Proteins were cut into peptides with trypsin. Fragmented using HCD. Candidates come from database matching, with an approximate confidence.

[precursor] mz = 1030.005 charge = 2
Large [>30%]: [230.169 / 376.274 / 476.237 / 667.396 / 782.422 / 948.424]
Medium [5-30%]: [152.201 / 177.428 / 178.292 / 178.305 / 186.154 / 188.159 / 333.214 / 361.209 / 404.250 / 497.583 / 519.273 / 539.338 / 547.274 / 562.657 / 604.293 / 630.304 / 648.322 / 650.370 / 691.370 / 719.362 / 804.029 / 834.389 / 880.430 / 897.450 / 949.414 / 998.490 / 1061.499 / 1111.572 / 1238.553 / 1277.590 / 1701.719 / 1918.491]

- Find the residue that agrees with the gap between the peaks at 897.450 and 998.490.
  For a gap of 101.040, the match is threonine (T), with residue mass 101.048.

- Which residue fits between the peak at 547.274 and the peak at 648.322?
  They sit 101.048 apart, and that matches threonine (T) (residue mass 101.048).

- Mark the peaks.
  376.274 (y1), 539.338 (y2), 667.396 (y3), 782.422 (y4), 897.450 (y5), 998.490 (y6), 1111.572 (y7), 361.209 (b1), 476.237 (b2), 547.274 (b3), 648.322 (b4), 719.362 (b5), 948.424 (b7), 1277.590 (b10), 650.370 (y3-NH3), 880.430 (y5-NH3), 630.304 (b4-H2O), 333.214 (a1), 230.169 (tag ion)

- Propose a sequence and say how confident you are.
  (+229.16)-MDATANDITN(+0.98)DQYK(+229.16)
P(correct): 0.99
Alternatives: n/a

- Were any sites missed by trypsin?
  No, none.

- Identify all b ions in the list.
  b1, b2, b3, b4, b5, b7 and b10.